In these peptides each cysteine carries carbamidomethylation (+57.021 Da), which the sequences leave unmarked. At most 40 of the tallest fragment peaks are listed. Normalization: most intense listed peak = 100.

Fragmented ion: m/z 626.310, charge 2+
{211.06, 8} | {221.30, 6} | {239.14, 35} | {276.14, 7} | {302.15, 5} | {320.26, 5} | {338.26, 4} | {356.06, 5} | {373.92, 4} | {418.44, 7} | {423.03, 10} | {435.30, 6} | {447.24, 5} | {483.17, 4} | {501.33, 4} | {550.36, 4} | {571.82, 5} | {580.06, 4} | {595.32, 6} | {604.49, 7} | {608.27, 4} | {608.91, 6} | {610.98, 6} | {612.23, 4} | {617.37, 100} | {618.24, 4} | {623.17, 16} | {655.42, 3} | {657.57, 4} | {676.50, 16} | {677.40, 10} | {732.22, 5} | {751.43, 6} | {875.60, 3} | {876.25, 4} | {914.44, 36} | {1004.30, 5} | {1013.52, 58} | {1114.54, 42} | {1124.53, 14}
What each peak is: 435.30 y3 +PYR; 623.17 y5 +ST; 751.43 y6 +Q; 914.44 y7 +Y; 1013.52 y8 +V; 1114.54 y9 +T; 239.14 b2 +HT; 501.33 b4 +VY; 483.17 b4-18; 612.23 b5-17; 211.06 a2; 617.37 precursor-18(2+)
Proposed peptide: HTVYQSTPYR [99%]
PTMs: none | Cleavages seen: 6 of 9 | Protein: Uncharacterized protein (CELE_R13H4.2, A5Z2W3) | Residues: 55-64 | Taxon: Caenorhabditis elegans | Observed mass: 1250.605 Da | Specificity: one end was not made by the enzyme | Stretches of unproven order: S6-T7, P8-R10

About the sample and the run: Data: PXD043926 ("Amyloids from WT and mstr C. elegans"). The sample was taken from Caenorhabditis elegans. Sample conditions: strain: N2; genotype: wild type; material: whole worms; time: young adult; extract: amyloid enrichment (water-recovered, NaCl-precipitated insoluble fraction). Enzyme used for proteolysis: trypsin. Instrument and fragmentation method: Orbitrap Fusion Lumos, HCD. The fragment scans are low resolution (about ±0.5 m/z).